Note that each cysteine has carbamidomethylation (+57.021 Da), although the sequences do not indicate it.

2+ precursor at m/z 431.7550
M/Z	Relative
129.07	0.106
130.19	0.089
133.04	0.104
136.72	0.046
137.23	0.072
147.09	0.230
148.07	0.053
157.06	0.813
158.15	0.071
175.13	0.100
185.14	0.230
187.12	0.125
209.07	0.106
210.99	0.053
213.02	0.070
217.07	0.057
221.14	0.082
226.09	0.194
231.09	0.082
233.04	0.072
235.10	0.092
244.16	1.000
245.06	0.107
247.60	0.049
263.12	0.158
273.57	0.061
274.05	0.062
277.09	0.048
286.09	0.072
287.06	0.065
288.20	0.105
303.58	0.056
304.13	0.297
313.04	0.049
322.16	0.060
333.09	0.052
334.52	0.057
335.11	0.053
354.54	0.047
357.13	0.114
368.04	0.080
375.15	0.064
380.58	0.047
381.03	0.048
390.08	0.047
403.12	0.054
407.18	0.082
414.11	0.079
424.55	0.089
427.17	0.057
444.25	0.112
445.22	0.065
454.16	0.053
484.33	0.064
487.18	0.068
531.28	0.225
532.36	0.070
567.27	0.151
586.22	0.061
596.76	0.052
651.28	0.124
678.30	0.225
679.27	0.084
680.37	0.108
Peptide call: ALFSSLPK (almost certain, 99%)
Modifications: none
Molecular formula: C41H67N9O11
Calculated mass: 861.4960 Da
Share of listed intensity explained: 50%
Cleavages seen: 6 of 7
Observed mass: 861.495 Da
Stretches of unproven order: A1-L2
What each peak is: 147.09: y1, 244.16: y2, 357.13: y3, 444.25: y4, 531.28: y5, 678.30: y6, 185.14: b2, 129.07: y1-H2O, 226.09: y2-H2O, 157.06: a2, 304.13: a3, 532.36: y5 isotope, 679.27: y6 isotope

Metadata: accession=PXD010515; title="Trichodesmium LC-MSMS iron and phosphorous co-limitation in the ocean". The sample material stems from Trichodesmium erythraeum IMS101. Conditions of this sample: strain: IMS101. The proteins were cleaved with trypsin. The data come from Orbitrap Fusion. Fragment tolerance: 0.5 m/z.